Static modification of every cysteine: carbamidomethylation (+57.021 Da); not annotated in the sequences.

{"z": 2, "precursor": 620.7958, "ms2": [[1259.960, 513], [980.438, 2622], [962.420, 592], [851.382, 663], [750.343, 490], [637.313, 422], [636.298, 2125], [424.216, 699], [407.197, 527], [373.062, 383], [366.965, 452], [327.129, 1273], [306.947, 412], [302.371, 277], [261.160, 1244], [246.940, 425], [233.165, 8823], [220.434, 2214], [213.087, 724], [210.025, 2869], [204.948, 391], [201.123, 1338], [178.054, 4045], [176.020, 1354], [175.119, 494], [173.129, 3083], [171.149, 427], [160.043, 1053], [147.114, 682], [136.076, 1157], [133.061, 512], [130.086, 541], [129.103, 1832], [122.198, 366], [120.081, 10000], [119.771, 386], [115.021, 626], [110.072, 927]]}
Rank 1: FIETNPDNYK
Match probability: 99%
Mods: none
Monoisotopic mass: 1239.5772 Da
Precursor error: -0.1 ppm
Bond coverage: 6 of 9
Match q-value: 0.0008
Ion assignments: imm F at 120.081; y1-H2O at 129.103; y1-NH3 at 130.086; imm Y at 136.076; y1 at 147.114; int. PD at 213.087; a2 at 233.165; b2 at 261.160; int. NPD at 327.129; y3-NH3 at 407.197; y3 at 424.216; y5 at 636.298; y6 at 750.343; y7 at 851.382; y8-H2O at 962.420; y8 at 980.438

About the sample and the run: The enzyme used for digestion was trypsin. Data were collected on Orbitrap Fusion. Note that fragments of known charge are reported as if singly charged.